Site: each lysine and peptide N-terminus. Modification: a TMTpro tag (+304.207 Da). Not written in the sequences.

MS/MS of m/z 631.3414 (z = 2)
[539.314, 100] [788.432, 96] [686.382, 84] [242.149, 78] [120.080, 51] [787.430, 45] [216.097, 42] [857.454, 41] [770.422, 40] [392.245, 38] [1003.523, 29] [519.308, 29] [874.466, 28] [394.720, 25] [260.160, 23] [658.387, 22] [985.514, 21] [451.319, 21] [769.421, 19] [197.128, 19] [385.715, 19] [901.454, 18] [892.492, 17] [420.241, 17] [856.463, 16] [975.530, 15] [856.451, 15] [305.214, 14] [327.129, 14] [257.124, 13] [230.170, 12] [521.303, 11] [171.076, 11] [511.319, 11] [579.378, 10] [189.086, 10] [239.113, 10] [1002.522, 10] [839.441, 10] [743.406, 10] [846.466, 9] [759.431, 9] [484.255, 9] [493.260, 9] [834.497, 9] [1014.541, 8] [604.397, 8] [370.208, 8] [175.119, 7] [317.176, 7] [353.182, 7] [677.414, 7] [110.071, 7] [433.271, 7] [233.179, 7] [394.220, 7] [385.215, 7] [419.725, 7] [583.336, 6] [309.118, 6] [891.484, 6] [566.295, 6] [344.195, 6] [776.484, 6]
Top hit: SFFTSQQL [secure]
Modifications: only the fixed ones
Calculated monoisotopic mass: 1260.6675 Da
Error: +0.6 ppm
From protein: Ferrochelatase, mitochondrial (Fech, P22315)
Neutral mass: 1260.668 Da
What each peak is:
[539.314, 100] [b2+] [788.432, 96] [?] [686.382, 84] [b3+] [242.149, 78] [y2-H2O+] [120.080, 51] [Imm-F] [787.430, 45] [b4+] [216.097, 42] [?] [857.454, 41] [?] [770.422, 40] [?] [392.245, 38] [b1+] [1003.523, 29] [?] [519.308, 29] [?] [874.466, 28] [b5+] [394.720, 25] [?] [260.160, 23] [y2+] [658.387, 22] [a3+] [985.514, 21] [?] [451.319, 21] [?] [769.421, 19] [b4-H2O+] [197.128, 19] [?] [385.715, 19] [?] [901.454, 18] [?] [892.492, 17] [?] [420.241, 17] [?] [856.463, 16] [?] [975.530, 15] [?] [856.451, 15] [b5-H2O+] [305.214, 14] [tag ion] [327.129, 14] [?] [257.124, 13] [?] [230.170, 12] [?] [521.303, 11] [b2-H2O+] [171.076, 11] [?] [511.319, 11] [a2+] [579.378, 10] [?] [189.086, 10] [?] [239.113, 10] [?] [1002.522, 10] [b6+] [839.441, 10] [?] [743.406, 10] [?] [846.466, 9] [a5+] [759.431, 9] [a4+] [484.255, 9] [?] [493.260, 9] [?] [834.497, 9] [?] [1014.541, 8] [?] [604.397, 8] [?] [370.208, 8] [y3-H2O+] [175.119, 7] [?] [317.176, 7] [?] [353.182, 7] [?] [677.414, 7] [?] [110.071, 7] [?] [433.271, 7] [?] [233.179, 7] [?] [394.220, 7] [?] [385.215, 7] [?] [419.725, 7] [?] [583.336, 6] [?] [309.118, 6] [?] [891.484, 6] [?] [566.295, 6] [?] [344.195, 6] [?] [776.484, 6] [?]

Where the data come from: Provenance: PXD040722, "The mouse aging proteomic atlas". Sample species: Mus musculus. Conditions of this sample: strain: C57BL/6J; genotype: wild type; mixed in run: ages 6, 15, 24 and 30 months. Peptides were produced with trypsin as the protease. MS used: Orbitrap Fusion Lumos.